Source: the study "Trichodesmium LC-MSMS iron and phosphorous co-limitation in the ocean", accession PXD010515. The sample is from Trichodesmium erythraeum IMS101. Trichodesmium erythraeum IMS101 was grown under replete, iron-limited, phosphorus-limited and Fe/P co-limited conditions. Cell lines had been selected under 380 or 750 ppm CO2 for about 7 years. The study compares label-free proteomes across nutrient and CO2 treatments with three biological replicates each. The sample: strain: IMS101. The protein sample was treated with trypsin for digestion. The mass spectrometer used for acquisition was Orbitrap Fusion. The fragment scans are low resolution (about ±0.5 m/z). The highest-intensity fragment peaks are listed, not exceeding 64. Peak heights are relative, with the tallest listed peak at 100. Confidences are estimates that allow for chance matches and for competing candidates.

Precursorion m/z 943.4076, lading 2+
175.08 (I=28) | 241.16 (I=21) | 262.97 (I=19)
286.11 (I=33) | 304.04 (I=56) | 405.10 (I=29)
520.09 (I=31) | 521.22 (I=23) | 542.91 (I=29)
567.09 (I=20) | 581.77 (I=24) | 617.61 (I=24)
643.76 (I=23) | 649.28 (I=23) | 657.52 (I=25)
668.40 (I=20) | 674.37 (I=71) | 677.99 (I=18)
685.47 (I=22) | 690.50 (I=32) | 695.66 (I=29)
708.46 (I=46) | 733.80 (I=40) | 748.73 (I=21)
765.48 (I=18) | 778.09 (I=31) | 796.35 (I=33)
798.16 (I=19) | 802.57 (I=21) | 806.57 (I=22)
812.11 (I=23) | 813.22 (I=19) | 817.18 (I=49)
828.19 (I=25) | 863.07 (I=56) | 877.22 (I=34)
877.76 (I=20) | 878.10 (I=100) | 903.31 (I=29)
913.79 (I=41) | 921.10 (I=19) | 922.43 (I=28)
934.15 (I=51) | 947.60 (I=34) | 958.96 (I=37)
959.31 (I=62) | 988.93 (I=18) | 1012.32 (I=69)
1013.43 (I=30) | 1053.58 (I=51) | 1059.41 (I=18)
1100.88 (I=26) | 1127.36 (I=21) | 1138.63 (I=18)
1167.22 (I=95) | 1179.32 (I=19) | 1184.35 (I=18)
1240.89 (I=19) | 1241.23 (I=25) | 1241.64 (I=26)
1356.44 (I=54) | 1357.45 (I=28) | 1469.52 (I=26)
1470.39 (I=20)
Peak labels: 175.08 -> y1, 405.10 -> y3, 520.09 -> y4, 649.28 -> y5, 812.11 -> y6, 1012.32 -> y8, 1127.36 -> y9, 1184.35 -> y10, 1356.44 -> y12, 1469.52 -> y13, 304.04 -> y2 or b3, 934.15 -> prec-H2O²⁺, 1013.43 -> y8 iso1, 1357.45 -> y12 iso1, 1470.39 -> y13 iso1
Candidate sequences:
1. GDMIIDGGN[Deamidated]SLYEDTER (80%)
Observed mass: 1884.801 Da